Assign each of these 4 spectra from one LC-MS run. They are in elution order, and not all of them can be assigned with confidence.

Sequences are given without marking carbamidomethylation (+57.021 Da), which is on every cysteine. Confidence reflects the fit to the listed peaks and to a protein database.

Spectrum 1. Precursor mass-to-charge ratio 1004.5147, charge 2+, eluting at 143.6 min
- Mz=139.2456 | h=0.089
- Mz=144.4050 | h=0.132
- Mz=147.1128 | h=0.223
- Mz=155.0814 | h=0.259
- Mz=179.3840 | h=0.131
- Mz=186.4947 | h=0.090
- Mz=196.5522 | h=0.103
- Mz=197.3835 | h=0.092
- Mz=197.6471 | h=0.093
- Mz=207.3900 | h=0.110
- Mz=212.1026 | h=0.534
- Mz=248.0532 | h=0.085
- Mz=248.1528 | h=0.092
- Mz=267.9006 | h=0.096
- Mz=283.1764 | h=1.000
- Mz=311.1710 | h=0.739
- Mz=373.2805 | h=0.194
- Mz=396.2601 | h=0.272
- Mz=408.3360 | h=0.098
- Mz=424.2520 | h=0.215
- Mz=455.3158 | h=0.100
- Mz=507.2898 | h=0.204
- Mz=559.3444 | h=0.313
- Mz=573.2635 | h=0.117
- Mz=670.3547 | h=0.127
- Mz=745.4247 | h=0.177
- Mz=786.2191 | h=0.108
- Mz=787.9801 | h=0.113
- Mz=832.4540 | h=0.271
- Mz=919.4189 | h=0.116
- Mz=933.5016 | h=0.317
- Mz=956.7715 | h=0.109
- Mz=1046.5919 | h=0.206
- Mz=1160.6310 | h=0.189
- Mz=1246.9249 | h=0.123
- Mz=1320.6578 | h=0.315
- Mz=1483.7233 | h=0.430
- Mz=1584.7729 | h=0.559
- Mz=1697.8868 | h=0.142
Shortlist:
  PGGVLTYCNLTSWGELLK | 99%
Modified residues: only the fixed ones
Theoretical neutral mass: 2007.0135 Da
Error: +0.6 ppm
Taxon: Sparus aurata
Ions assigned:
- Mz=139.2456 | h=0.089 | assignment=n/a
- Mz=144.4050 | h=0.132 | assignment=n/a
- Mz=147.1128 | h=0.223 | assignment=y1
- Mz=155.0814 | h=0.259 | assignment=b2
- Mz=179.3840 | h=0.131 | assignment=n/a
- Mz=186.4947 | h=0.090 | assignment=n/a
- Mz=196.5522 | h=0.103 | assignment=n/a
- Mz=197.3835 | h=0.092 | assignment=n/a
- Mz=197.6471 | h=0.093 | assignment=n/a
- Mz=207.3900 | h=0.110 | assignment=n/a
- Mz=212.1026 | h=0.534 | assignment=b3
- Mz=248.0532 | h=0.085 | assignment=n/a
- Mz=248.1528 | h=0.092 | assignment=n/a
- Mz=267.9006 | h=0.096 | assignment=n/a
- Mz=283.1764 | h=1.000 | assignment=a4
- Mz=311.1710 | h=0.739 | assignment=b4
- Mz=373.2805 | h=0.194 | assignment=y3
- Mz=396.2601 | h=0.272 | assignment=a5
- Mz=408.3360 | h=0.098 | assignment=n/a
- Mz=424.2520 | h=0.215 | assignment=b5
- Mz=455.3158 | h=0.100 | assignment=n/a
- Mz=507.2898 | h=0.204 | assignment=b6-H2O
- Mz=559.3444 | h=0.313 | assignment=y5
- Mz=573.2635 | h=0.117 | assignment=n/a
- Mz=670.3547 | h=0.127 | assignment=b7-H2O
- Mz=745.4247 | h=0.177 | assignment=y6
- Mz=786.2191 | h=0.108 | assignment=n/a
- Mz=787.9801 | h=0.113 | assignment=n/a
- Mz=832.4540 | h=0.271 | assignment=y7
- Mz=919.4189 | h=0.116 | assignment=n/a
- Mz=933.5016 | h=0.317 | assignment=y8
- Mz=956.7715 | h=0.109 | assignment=n/a
- Mz=1046.5919 | h=0.206 | assignment=y9
- Mz=1160.6310 | h=0.189 | assignment=y10
- Mz=1246.9249 | h=0.123 | assignment=n/a
- Mz=1320.6578 | h=0.315 | assignment=y11
- Mz=1483.7233 | h=0.430 | assignment=y12
- Mz=1584.7729 | h=0.559 | assignment=y13
- Mz=1697.8868 | h=0.142 | assignment=n/a

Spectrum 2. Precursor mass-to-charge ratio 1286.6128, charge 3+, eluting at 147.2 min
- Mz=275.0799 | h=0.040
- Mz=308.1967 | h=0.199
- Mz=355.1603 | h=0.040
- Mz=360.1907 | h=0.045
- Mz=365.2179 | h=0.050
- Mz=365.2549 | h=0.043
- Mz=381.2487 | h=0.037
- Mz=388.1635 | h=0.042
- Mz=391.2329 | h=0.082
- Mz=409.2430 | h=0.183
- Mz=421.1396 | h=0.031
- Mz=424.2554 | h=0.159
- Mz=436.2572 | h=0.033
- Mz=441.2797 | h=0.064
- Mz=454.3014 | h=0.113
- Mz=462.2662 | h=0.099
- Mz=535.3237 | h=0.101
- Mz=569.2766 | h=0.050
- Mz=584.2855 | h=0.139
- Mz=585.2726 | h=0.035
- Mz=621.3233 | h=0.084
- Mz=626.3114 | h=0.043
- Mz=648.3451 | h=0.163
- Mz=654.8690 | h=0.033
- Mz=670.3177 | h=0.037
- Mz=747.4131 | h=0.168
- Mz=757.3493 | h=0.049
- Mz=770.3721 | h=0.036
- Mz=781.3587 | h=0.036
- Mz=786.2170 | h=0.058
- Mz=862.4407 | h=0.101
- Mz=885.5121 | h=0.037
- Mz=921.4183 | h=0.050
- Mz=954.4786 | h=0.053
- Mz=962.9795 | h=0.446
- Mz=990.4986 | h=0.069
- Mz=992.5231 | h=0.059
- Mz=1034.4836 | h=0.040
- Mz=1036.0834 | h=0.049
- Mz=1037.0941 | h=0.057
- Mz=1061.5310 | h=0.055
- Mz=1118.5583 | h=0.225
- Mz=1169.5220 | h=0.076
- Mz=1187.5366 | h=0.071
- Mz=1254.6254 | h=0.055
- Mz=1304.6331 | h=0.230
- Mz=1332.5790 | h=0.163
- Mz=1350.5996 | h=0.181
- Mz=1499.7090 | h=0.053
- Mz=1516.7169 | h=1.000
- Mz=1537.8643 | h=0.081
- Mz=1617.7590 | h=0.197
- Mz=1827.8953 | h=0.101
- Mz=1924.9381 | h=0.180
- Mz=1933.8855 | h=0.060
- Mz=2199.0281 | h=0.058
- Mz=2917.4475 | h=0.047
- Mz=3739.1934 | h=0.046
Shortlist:
  SN(deam)GLGPVMSGNTAYPVINCPPLTPDWGAQDVWSSLR | 85%
Modified residues: deamidation on N2
Theoretical neutral mass: 3856.8189 Da
Error: -0.6 ppm
Taxon: Sparus aurata
Ions assigned:
- Mz=275.0799 | h=0.040 | assignment=internal NC
- Mz=308.1967 | h=0.199 | assignment=internal PPL
- Mz=355.1603 | h=0.040 | assignment=b4-H2O
- Mz=360.1907 | h=0.045 | assignment=internal YPV
- Mz=365.2179 | h=0.050 | assignment=n/a
- Mz=365.2549 | h=0.043 | assignment=n/a
- Mz=381.2487 | h=0.037 | assignment=n/a
- Mz=388.1635 | h=0.042 | assignment=internal INC
- Mz=391.2329 | h=0.082 | assignment=n/a
- Mz=409.2430 | h=0.183 | assignment=internal PPLT
- Mz=421.1396 | h=0.031 | assignment=n/a
- Mz=424.2554 | h=0.159 | assignment=internal PVIN
- Mz=436.2572 | h=0.033 | assignment=n/a
- Mz=441.2797 | h=0.064 | assignment=n/a
- Mz=454.3014 | h=0.113 | assignment=n/a
- Mz=462.2662 | h=0.099 | assignment=y4
- Mz=535.3237 | h=0.101 | assignment=n/a
- Mz=569.2766 | h=0.050 | assignment=n/a
- Mz=584.2855 | h=0.139 | assignment=internal PVINC
- Mz=585.2726 | h=0.035 | assignment=n/a
- Mz=621.3233 | h=0.084 | assignment=internal PPLTPD
- Mz=626.3114 | h=0.043 | assignment=b7
- Mz=648.3451 | h=0.163 | assignment=y5
- Mz=654.8690 | h=0.033 | assignment=n/a
- Mz=670.3177 | h=0.037 | assignment=n/a
- Mz=747.4131 | h=0.168 | assignment=y6
- Mz=757.3493 | h=0.049 | assignment=b8
- Mz=770.3721 | h=0.036 | assignment=n/a
- Mz=781.3587 | h=0.036 | assignment=n/a
- Mz=786.2170 | h=0.058 | assignment=n/a
- Mz=862.4407 | h=0.101 | assignment=y7
- Mz=885.5121 | h=0.037 | assignment=n/a
- Mz=921.4183 | h=0.050 | assignment=n/a
- Mz=954.4786 | h=0.053 | assignment=y17-NH3^2
- Mz=962.9795 | h=0.446 | assignment=y17^2
- Mz=990.4986 | h=0.069 | assignment=y8
- Mz=992.5231 | h=0.059 | assignment=n/a
- Mz=1034.4836 | h=0.040 | assignment=y18-NH3^2
- Mz=1036.0834 | h=0.049 | assignment=n/a
- Mz=1037.0941 | h=0.057 | assignment=n/a
- Mz=1061.5310 | h=0.055 | assignment=y9
- Mz=1118.5583 | h=0.225 | assignment=y10
- Mz=1169.5220 | h=0.076 | assignment=b13-H2O
- Mz=1187.5366 | h=0.071 | assignment=b13
- Mz=1254.6254 | h=0.055 | assignment=y22^2
- Mz=1304.6331 | h=0.230 | assignment=y11
- Mz=1332.5790 | h=0.163 | assignment=b14-H2O
- Mz=1350.5996 | h=0.181 | assignment=b14
- Mz=1499.7090 | h=0.053 | assignment=n/a
- Mz=1516.7169 | h=1.000 | assignment=y13
- Mz=1537.8643 | h=0.081 | assignment=n/a
- Mz=1617.7590 | h=0.197 | assignment=y14
- Mz=1827.8953 | h=0.101 | assignment=y16
- Mz=1924.9381 | h=0.180 | assignment=y17
- Mz=1933.8855 | h=0.060 | assignment=b19
- Mz=2199.0281 | h=0.058 | assignment=y19
- Mz=2917.4475 | h=0.047 | assignment=n/a
- Mz=3739.1934 | h=0.046 | assignment=n/a

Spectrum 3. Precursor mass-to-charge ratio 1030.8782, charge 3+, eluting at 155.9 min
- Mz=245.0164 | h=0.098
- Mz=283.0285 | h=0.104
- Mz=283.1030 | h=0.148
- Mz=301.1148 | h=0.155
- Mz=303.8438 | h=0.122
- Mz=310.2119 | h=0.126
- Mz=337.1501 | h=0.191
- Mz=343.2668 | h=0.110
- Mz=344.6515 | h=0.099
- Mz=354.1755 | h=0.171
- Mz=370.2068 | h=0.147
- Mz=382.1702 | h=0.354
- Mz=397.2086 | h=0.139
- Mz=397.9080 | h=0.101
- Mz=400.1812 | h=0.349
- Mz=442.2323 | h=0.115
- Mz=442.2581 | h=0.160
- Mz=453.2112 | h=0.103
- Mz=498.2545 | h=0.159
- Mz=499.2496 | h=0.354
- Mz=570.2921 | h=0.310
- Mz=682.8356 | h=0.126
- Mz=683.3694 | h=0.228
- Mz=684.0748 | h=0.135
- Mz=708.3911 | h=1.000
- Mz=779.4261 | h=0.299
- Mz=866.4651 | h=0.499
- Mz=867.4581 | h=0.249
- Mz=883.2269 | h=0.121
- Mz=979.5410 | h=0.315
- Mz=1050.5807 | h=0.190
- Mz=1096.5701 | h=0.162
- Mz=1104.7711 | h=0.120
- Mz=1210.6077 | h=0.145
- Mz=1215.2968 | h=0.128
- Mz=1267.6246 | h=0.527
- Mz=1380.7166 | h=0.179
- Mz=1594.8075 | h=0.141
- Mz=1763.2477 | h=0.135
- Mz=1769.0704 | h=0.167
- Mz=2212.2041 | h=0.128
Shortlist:
  ENGVVPVIM(ox)EILGQDVLGCALSAPLTSYK via the M+1 peak | 70%
  ENGVVP(ox)VIMEILGQDVLGCALSAPLTSYK via the M+1 peak | 15%
Taxon: Sparus aurata
Ions assigned for the leading candidate:
- Mz=245.0164 | h=0.098 | assignment=n/a
- Mz=283.0285 | h=0.104 | assignment=n/a
- Mz=283.1030 | h=0.148 | assignment=b3-H2O
- Mz=301.1148 | h=0.155 | assignment=b3
- Mz=303.8438 | h=0.122 | assignment=n/a
- Mz=310.2119 | h=0.126 | assignment=internal PVI
- Mz=337.1501 | h=0.191 | assignment=n/a
- Mz=343.2668 | h=0.110 | assignment=n/a
- Mz=344.6515 | h=0.099 | assignment=n/a
- Mz=354.1755 | h=0.171 | assignment=n/a
- Mz=370.2068 | h=0.147 | assignment=internal NGVV
- Mz=382.1702 | h=0.354 | assignment=b4-H2O
- Mz=397.2086 | h=0.139 | assignment=y3
- Mz=397.9080 | h=0.101 | assignment=n/a
- Mz=400.1812 | h=0.349 | assignment=b4
- Mz=442.2323 | h=0.115 | assignment=n/a
- Mz=442.2581 | h=0.160 | assignment=n/a
- Mz=453.2112 | h=0.103 | assignment=n/a
- Mz=498.2545 | h=0.159 | assignment=y4
- Mz=499.2496 | h=0.354 | assignment=b5
- Mz=570.2921 | h=0.310 | assignment=n/a
- Mz=682.8356 | h=0.126 | assignment=n/a
- Mz=683.3694 | h=0.228 | assignment=n/a
- Mz=684.0748 | h=0.135 | assignment=n/a
- Mz=708.3911 | h=1.000 | assignment=y6
- Mz=779.4261 | h=0.299 | assignment=y7
- Mz=866.4651 | h=0.499 | assignment=y8
- Mz=867.4581 | h=0.249 | assignment=n/a
- Mz=883.2269 | h=0.121 | assignment=n/a
- Mz=979.5410 | h=0.315 | assignment=y9
- Mz=1050.5807 | h=0.190 | assignment=y10
- Mz=1096.5701 | h=0.162 | assignment=n/a
- Mz=1104.7711 | h=0.120 | assignment=n/a
- Mz=1210.6077 | h=0.145 | assignment=y11
- Mz=1215.2968 | h=0.128 | assignment=n/a
- Mz=1267.6246 | h=0.527 | assignment=y12
- Mz=1380.7166 | h=0.179 | assignment=y13
- Mz=1594.8075 | h=0.141 | assignment=y15
- Mz=1763.2477 | h=0.135 | assignment=n/a
- Mz=1769.0704 | h=0.167 | assignment=n/a
- Mz=2212.2041 | h=0.128 | assignment=n/a

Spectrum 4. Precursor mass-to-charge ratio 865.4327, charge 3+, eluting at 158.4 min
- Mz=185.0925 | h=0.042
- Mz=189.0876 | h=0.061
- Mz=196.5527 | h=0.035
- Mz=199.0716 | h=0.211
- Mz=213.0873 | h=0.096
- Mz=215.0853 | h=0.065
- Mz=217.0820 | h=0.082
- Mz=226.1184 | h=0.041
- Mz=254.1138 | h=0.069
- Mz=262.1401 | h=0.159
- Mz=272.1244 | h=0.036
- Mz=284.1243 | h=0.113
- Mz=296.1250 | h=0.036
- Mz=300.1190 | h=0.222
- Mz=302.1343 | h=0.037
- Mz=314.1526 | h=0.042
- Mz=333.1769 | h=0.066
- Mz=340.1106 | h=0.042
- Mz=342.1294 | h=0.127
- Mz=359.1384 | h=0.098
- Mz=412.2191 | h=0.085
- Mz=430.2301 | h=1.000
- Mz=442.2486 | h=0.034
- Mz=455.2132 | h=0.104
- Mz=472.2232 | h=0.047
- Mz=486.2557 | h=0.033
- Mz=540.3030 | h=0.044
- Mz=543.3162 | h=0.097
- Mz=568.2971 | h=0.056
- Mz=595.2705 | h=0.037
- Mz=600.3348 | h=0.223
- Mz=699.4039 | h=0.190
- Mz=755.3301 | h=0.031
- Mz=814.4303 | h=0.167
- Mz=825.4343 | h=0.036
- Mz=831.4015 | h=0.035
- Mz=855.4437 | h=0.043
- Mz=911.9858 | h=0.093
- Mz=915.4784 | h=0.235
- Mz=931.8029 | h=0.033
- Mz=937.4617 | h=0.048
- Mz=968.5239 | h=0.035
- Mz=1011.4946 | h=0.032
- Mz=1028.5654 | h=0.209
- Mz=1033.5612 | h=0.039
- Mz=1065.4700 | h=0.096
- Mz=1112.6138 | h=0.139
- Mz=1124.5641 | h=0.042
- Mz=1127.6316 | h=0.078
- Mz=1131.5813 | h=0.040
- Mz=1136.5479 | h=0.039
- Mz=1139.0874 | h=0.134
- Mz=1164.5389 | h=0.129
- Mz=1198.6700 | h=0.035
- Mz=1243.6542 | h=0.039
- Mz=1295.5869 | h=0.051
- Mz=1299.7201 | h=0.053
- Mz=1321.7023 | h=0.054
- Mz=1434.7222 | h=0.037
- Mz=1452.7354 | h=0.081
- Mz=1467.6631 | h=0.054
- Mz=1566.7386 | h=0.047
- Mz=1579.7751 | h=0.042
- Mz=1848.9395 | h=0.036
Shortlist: no reliable match

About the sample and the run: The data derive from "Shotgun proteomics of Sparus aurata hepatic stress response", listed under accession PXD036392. The sample was prepared from Sparus aurata. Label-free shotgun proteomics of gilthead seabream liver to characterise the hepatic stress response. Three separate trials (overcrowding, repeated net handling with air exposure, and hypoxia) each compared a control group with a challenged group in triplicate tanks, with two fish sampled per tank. Sample details: material: liver; trial: net handling; time: 45 days. Enzyme: trypsin. The peptides were measured on Q Exactive.